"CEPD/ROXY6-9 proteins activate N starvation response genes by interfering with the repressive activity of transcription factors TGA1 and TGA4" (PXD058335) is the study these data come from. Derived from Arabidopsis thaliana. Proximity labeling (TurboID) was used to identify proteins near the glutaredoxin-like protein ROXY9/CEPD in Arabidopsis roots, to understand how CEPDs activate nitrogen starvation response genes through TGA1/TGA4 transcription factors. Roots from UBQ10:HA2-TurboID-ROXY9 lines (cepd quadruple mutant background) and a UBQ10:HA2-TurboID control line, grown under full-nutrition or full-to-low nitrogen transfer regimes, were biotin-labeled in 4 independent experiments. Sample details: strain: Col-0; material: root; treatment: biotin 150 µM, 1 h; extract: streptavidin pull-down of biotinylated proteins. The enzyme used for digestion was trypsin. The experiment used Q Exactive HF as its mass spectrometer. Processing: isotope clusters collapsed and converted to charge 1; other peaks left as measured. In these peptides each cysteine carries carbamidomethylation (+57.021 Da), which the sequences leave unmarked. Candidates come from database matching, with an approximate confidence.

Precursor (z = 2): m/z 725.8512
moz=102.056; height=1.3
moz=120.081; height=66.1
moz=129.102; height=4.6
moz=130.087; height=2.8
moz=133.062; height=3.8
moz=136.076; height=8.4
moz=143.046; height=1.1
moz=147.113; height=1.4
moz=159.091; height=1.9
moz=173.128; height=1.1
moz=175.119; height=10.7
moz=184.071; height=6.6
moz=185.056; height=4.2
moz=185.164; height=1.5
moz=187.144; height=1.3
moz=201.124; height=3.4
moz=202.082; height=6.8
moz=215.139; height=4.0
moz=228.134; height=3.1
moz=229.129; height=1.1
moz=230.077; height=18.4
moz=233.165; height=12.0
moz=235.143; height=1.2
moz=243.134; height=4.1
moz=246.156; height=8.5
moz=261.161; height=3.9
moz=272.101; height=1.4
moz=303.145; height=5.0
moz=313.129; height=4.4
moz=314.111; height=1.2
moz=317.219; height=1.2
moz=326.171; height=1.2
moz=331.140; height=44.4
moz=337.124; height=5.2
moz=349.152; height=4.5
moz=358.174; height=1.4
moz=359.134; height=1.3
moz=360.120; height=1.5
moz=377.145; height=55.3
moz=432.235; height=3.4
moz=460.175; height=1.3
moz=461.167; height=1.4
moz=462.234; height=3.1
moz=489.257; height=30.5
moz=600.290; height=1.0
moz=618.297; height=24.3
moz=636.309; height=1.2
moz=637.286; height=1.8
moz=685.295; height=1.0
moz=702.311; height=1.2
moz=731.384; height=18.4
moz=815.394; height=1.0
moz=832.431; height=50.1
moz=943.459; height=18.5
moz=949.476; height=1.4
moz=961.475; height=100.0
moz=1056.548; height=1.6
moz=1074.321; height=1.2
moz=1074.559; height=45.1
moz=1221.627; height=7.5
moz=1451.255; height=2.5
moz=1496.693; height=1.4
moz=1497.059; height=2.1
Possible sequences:
- [Formyl]-NSFIETLEGWAR (confidence 75%)
- NS[Formyl]FIETLEGWAR (confidence 10%)
Fragment matches (top candidate): 102.056 E immonium | 120.081 F immonium | 143.046 b1+ | 159.091 W immonium | 175.119 y1+ | 187.144 internal TL-CO | 202.082 a2+ | 215.139 internal TL | 229.129 y2-NH3+ | 230.077 b2+ | 233.165 internal FI-CO | 243.134 internal IE | 246.156 y2+ | 261.161 internal FI | 349.152 a3+ | 359.134 b3-H2O+ | 360.120 b3-NH3+ | 377.145 b3+ | 432.235 y3+ | 489.257 y4+ | 600.290 y5-H2O+ | 618.297 y5+ | 702.311 b6-H2O+ | 731.384 y6+ | 815.394 b7-H2O+ | 832.431 y7+ | 943.459 y8-H2O+ | 961.475 y8+ | 1056.548 y9-H2O+ | 1074.559 y9+ | 1221.627 y10+